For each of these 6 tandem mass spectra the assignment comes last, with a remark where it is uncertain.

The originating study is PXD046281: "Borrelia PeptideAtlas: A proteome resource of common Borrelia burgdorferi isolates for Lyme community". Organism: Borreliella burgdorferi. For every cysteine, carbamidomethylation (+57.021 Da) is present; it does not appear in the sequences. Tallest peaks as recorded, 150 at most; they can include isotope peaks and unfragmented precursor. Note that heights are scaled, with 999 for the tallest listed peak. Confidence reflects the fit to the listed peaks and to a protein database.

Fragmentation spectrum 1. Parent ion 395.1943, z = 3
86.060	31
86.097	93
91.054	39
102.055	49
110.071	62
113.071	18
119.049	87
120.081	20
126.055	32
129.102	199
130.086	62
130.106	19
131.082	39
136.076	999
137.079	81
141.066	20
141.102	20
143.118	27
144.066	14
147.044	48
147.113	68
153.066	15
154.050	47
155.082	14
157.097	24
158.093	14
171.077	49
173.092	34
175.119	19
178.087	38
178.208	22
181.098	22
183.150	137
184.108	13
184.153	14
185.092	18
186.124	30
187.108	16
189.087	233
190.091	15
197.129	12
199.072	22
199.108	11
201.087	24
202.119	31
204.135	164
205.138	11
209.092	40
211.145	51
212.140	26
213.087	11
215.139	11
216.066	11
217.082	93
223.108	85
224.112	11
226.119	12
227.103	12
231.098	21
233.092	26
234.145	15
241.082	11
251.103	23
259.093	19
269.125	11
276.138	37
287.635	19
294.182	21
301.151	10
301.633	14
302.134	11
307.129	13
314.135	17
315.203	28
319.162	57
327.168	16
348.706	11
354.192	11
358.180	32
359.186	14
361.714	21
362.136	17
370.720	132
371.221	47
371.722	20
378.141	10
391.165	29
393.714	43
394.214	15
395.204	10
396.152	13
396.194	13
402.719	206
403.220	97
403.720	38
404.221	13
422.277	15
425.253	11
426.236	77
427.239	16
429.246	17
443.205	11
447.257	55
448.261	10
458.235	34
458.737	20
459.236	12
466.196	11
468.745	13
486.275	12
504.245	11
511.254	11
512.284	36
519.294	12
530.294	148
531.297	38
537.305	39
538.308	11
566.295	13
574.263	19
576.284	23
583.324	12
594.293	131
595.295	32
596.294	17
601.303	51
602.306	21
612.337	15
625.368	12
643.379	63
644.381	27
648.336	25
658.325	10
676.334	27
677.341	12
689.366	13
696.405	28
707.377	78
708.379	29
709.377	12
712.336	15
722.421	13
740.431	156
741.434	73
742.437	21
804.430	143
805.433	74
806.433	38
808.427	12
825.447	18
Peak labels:
ion	m/z
imm Y	136.076
int(SE-CO)	189.087
y7++	402.719
y1-H2O	129.102
y2	204.135
y7-CH4SO	740.431
y5-CH4SO	530.294
y7	804.430
int(PI-CO)	183.150
y7-CH4SO++	370.720
y5	594.293
y7++ 13C	403.220
int(SE)	217.082
imm L/I	86.097
a2	223.108
imm Y 13C	137.079
y6	707.377
y7 13C	805.433
y7-CH4SO 13C	741.434
y1	147.113
y6-CH4SO	643.379
y1-NH3	130.086
y3	319.162
y4	447.257
int(PIM[Oxidation]KD)	601.303
int(PI)	211.145
imm E	102.055
y7-CH4SO++ 13C	371.221
int(EP-H2O)	209.092
y7 13C2	806.433
y5-CH4SO 13C	531.297
y7++ 13C2	403.720
int(M[Oxidation]K)	276.138
y8-H2O++	458.235
y5 13C	595.295
int(PIM[Oxidation])	358.180
y2-H2O	186.124
y6 13C	708.379
int(M[Oxidation]KD)	391.165
y6-CH4SO 13C	644.381
b2-H2O	233.092
y5-H2O	576.284
b2	251.103
int(SE-H2O)	199.072
y7-CH4SO 13C2	742.437
int(PIM[Oxidation]KD) 13C	602.306
y7-CH4SO++ 13C2	371.722
y8-H2O++ 13C	458.737
y1-H2O 13C	130.106
int(SEP)	314.135
y5 13C2	596.294
b3-H2O	362.136
y4-H2O	429.246
y2-NH3	187.108
int(SE-CO) 13C	190.091
int(PI-CO) 13C	184.153
int(PIM[Oxidation]) 13C	359.186
y6-H2O	689.366
y7++ 13C3	404.221
int(EP)	227.103
y8-H2O++ 13C2	459.236
int(PIM[Oxidation]K)	486.275
y6 13C2	709.377
y2 13C	205.138
y6++	354.192
a2 13C	224.112
int(EP-CO)	199.108
int(IM[Oxidation]KD)	504.245
y4 13C	448.261
int(PIM[Oxidation]KDG)	658.325
y3-H2O	301.151
Best hit: YSEPIM[Oxidation]KDGK
ID confidence: 99%
Modifications: oxidation on M6
Chemical formula: C51H82N12O18S
Precursor mass error: +1.7 ppm
Measured neutral mass: 1182.561 Da

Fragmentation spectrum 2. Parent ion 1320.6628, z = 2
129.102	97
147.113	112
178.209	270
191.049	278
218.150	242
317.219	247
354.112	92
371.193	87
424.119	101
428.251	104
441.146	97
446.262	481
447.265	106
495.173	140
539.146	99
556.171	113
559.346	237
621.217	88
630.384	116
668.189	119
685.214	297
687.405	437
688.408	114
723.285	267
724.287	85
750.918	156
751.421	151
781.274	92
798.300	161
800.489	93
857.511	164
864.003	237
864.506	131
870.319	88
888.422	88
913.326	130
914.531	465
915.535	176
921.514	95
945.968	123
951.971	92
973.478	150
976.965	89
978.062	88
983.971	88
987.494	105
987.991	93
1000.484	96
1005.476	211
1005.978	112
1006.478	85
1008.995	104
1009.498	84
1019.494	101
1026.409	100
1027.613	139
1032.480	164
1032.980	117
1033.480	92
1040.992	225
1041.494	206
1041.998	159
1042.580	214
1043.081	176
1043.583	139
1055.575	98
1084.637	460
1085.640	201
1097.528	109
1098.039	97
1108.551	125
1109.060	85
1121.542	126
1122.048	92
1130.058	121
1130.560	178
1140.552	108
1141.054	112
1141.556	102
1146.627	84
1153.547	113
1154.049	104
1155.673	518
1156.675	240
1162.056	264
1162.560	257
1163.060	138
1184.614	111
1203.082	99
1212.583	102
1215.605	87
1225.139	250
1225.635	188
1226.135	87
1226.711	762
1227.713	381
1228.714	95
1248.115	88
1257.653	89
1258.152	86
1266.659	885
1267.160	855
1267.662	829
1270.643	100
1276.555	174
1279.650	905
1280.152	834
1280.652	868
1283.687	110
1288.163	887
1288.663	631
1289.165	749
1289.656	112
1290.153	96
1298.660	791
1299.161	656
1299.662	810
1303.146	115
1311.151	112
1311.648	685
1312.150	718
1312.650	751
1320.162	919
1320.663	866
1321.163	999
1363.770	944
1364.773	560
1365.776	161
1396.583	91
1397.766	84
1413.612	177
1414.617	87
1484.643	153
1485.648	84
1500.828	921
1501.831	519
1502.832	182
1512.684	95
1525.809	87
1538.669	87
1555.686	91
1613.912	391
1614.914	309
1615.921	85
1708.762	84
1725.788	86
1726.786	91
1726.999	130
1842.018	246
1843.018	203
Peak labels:
ion	m/z
y15	1363.770
y16	1500.828
y14	1226.711
p-NH3++ 13C3	1312.650
p-NH3++ 13C2	1312.150
p-NH3++ 13C	1311.648
y15 13C	1364.773
y16 13C	1501.831
y13	1155.673
y4	446.262
y10	914.531
y12	1084.637
y7	687.405
y17	1613.912
y14 13C	1227.713
y17 13C	1614.914
y24++	1225.139
y3	317.219
y19	1842.018
y2	218.150
y13 13C	1156.675
y18++	864.003
y5	559.346
y21++	1042.580
y19 13C	1843.018
y12 13C	1085.640
y24++ 13C	1225.635
y16 13C2	1502.832
y10 13C	915.535
y21++ 13C	1043.081
y9	857.511
y15 13C2	1365.776
y16++	750.918
y16++ 13C	751.421
int(YSDE)	495.173
y21++ 13C2	1043.583
y11	1027.613
y18++ 13C	864.506
y18	1726.999
y6	630.384
y7 13C	688.408
y1	147.113
p-NH3++	1311.151
y4 13C	447.265
y4-H2O	428.251
y1-H2O	129.102
y19++	921.514
y14 13C2	1228.714
y8	800.489
y20++	978.062
y24++ 13C2	1226.135
int(GAIE)	371.193
y17 13C2	1615.921
Best hit: [Acetyl]-M[Oxidation]YSDEIDIIHHAAGLGGIGAIEVAK selected as M+2
ID confidence: 99%
Modifications: acetylation on the N-terminus and oxidation on M1
Chemical formula: C116H184N30O38S
Measured neutral mass: 2639.311 Da (M+2 peak)

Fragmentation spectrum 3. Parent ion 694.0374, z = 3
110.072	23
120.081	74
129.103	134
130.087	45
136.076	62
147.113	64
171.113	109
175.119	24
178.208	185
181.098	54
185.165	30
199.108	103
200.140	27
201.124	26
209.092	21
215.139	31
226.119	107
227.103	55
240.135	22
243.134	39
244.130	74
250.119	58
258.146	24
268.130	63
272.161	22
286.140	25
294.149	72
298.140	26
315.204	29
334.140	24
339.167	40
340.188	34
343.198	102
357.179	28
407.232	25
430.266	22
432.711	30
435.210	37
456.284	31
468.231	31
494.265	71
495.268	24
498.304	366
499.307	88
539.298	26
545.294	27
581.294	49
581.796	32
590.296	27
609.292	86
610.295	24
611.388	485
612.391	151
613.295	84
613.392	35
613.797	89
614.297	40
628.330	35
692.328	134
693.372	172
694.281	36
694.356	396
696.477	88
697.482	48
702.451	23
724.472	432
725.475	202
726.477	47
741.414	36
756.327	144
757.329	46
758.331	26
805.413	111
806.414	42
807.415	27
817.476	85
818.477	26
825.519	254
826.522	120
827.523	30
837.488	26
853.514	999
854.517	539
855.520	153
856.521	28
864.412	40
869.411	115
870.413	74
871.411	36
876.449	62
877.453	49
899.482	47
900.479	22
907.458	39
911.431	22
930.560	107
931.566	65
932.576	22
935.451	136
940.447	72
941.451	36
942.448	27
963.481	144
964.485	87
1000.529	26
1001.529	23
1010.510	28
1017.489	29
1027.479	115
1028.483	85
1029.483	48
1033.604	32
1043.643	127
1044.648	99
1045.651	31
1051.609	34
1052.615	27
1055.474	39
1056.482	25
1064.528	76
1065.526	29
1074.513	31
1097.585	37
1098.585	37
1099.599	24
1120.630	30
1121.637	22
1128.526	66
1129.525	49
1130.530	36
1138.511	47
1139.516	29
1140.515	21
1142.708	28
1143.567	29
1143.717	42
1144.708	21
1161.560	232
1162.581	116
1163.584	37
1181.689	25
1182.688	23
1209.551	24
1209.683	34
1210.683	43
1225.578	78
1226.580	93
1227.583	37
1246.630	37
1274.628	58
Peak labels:
ion	m/z
b7	853.514
b7 13C	854.517
b5	611.388
b6	724.472
b4	498.304
a7	825.519
b6 13C	725.475
p+++	693.372
b7 13C2	855.520
b5 13C	612.391
y9-CH4SO	963.481
y6	756.327
y1-H2O	129.103
y6-CH4SO	692.328
a7 13C	826.522
y9	1027.479
y7	869.411
y7-CH4SO	805.413
int(PT-CO)	171.113
int(PT)	199.108
y11 13C	1226.580
y11++ 13C	613.797
b4 13C	499.307
a6	696.477
y9-CH4SO 13C	964.485
y5	609.292
y9 13C	1028.483
y11++	613.295
y11	1225.578
y10-CH4SO	1064.528
y7 13C	870.413
y2	294.149
y8	940.447
y4	494.265
y10	1128.526
y1	147.113
int(PTS-H2O)	268.130
y8-CH4SO	876.449
int(EP)	227.103
int(PT-H2O)	181.098
y10 13C	1129.525
y11-CH4SO++	581.294
y8-CH4SO 13C	877.453
a6 13C	697.482
y9 13C2	1029.483
b6 13C2	726.477
y6 13C	757.329
y1-NH3	130.087
b11 13C	1210.683
y7-CH4SO 13C	806.414
y11++ 13C2	614.297
int(LE)	243.134
y11 13C2	1227.583
y7++	435.210
y7 13C2	871.411
y8 13C	941.451
y10 13C2	1130.530
b5 13C2	613.392
b9	1051.609
b11	1209.683
int(LEP)	340.188
y11-CH4SO++ 13C	581.796
b9-H2O	1033.604
int(LE-CO)	215.139
b10-H2O	1120.630
a7 13C2	827.523
y10-CH4SO 13C	1065.526
int(PTSA)	357.179
b7 13C3	856.521
y5-CH4SO	545.294
y8 13C2	942.448
b9 13C	1052.615
y7-CH4SO 13C2	807.415
y6 13C2	758.331
int(SL)	201.124
y3	407.232
a11	1181.689
int(PTS)	286.140
y5 13C	610.295
y4 13C	495.268
a11 13C	1182.688
y4-CH4SO	430.266
b10-H2O 13C	1121.637
int(SAL)	272.161
int(EP-H2O)	209.092
Best hit: RLIDILEPTSALM[Oxidation]DSLM[Oxidation]K selected as M+2
ID confidence: 99%
Modifications: oxidation on M13 and oxidation on M17
Chemical formula: C89H156N22O30S2
Measured neutral mass: 2079.090 Da (M+2 peak)

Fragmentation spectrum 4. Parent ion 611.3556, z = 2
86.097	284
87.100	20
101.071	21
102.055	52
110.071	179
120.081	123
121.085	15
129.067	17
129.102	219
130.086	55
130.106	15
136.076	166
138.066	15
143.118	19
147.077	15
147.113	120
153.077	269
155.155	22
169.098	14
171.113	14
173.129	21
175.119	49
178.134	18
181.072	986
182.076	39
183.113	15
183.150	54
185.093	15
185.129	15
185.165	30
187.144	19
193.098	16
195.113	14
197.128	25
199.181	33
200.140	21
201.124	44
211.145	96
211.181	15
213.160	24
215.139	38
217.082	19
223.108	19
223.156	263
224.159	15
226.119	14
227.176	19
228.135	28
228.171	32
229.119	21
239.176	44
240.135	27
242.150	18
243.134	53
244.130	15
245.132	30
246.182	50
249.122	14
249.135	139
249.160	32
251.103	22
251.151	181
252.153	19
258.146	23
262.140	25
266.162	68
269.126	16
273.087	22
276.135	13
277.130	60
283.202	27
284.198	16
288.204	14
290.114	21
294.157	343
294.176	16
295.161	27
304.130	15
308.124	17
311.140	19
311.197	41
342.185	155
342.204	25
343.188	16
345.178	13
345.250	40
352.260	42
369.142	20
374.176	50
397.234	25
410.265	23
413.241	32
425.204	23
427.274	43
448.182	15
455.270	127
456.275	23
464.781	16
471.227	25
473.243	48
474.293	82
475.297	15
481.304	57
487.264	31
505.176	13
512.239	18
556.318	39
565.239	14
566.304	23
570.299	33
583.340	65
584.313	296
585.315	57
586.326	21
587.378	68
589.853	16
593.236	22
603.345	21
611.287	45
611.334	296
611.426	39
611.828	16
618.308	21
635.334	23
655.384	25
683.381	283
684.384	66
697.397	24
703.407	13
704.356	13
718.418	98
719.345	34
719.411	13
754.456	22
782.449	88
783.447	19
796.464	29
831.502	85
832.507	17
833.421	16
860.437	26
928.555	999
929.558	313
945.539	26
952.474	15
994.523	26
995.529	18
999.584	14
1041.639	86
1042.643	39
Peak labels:
ion	m/z
y8	928.555
y8 13C	929.558
int(PIMIE)	584.313
imm L/I	86.097
int(PIMIEV)	683.381
y1-H2O	129.102
imm H	110.071
int(PIM)	342.185
int(IPIM)	455.270
y1	147.113
y6	718.418
y9	1041.639
y7	831.502
y4	474.293
y5	587.378
int(PIMIEV) 13C	684.384
int(PIMIE) 13C	585.315
y1-NH3	130.086
imm E	102.055
int(MIE)	374.176
y2	246.182
int(MIEV)	473.243
y3	345.250
y9 13C	1042.643
y2-H2O	228.171
int(IMIE)	487.264
int(IEV)	342.204
int(IPIM) 13C	456.275
int(PIMIE) 13C2	586.326
imm L/I 13C	87.100
y7 13C	832.507
y8++	464.781
int(PIM) 13C	343.188
y1-H2O 13C	130.106
y4 13C	475.297
y6 13C	719.411
Best hit: [Acetyl]-HIPIMIEVVK selected as M+1
ID confidence: 99%
Modifications: acetylation on the N-terminus
Chemical formula: C57H97N13O14S
Measured neutral mass: 1220.697 Da (M+1 peak)

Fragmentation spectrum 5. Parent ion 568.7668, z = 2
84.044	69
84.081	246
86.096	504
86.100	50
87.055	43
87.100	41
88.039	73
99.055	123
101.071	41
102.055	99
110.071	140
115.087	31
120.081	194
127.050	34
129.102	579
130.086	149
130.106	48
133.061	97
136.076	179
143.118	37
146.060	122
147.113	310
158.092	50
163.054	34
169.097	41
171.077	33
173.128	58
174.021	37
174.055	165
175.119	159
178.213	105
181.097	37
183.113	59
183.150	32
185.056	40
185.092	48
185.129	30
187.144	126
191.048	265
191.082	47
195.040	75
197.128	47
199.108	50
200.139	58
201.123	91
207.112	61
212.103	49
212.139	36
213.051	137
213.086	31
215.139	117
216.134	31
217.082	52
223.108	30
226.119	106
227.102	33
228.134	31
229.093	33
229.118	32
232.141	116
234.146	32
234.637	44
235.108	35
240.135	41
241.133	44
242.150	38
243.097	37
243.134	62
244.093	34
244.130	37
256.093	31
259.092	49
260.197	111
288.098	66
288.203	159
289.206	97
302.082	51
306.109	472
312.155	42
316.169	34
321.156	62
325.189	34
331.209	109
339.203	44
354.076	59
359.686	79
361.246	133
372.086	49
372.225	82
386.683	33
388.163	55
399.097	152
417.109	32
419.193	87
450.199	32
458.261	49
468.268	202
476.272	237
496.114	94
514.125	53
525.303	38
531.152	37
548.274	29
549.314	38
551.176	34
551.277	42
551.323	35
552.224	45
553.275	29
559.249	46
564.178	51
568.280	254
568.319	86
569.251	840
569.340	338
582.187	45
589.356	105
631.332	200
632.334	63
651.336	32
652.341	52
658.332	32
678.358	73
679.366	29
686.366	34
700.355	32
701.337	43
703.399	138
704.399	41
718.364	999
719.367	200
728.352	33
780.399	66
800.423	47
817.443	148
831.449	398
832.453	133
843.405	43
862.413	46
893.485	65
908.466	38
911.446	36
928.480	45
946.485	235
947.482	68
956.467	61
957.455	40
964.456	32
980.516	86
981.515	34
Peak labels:
ion	m/z
y1-H2O	129.102
imm L/I	86.096
y1	147.113
imm K-NH3	84.081
y4	476.272
y8	946.485
y1-NH3	130.086
y7	817.443
y6	703.399
y3	361.246
y2	260.197
y5	589.356
imm E	102.055
imm D	88.039
imm E-H2O	84.044
y8 13C	947.482
y4-H2O	458.261
y1-H2O 13C	130.106
y7-NH3	800.423
y8-H2O	928.480
imm N	87.055
y6 13C	704.399
imm L/I 13C	87.100
y6-NH3	686.366
Best hit: [Acetyl]-M[Oxidation]ENNIDTLK selected as M+1
ID confidence: 99%
Modifications: acetylation on the N-terminus and oxidation on M1
Chemical formula: C46H78N12O19S
Measured neutral mass: 1135.519 Da (M+1 peak)

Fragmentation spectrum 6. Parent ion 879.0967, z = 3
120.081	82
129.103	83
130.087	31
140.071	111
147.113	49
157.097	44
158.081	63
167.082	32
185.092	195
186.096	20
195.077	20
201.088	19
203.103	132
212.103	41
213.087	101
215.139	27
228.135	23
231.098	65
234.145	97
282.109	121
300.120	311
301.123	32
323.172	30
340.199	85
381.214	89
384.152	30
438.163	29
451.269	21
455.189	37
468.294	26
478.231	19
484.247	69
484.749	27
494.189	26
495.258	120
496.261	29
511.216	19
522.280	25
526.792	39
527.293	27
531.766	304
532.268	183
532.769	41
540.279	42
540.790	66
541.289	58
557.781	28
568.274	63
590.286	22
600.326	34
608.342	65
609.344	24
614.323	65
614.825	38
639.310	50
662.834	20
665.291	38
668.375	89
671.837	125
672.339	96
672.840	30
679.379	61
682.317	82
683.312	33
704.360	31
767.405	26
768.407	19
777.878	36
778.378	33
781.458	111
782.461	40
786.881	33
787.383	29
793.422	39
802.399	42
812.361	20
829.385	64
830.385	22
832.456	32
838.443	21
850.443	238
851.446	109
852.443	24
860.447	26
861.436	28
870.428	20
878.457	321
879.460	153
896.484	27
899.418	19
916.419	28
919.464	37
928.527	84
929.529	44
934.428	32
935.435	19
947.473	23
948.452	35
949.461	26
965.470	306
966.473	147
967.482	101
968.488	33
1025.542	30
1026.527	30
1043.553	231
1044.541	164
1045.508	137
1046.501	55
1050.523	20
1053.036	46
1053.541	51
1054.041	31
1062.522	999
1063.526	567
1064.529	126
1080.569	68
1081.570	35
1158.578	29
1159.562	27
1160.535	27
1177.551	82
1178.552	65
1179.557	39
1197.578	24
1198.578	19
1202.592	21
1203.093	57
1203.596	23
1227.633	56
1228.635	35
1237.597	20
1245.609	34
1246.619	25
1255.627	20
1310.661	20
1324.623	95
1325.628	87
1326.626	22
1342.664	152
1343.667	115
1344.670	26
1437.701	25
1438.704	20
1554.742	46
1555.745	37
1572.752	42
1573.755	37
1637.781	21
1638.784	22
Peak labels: none
Best hit: no reliable match
Measured neutral mass: 2634.268 Da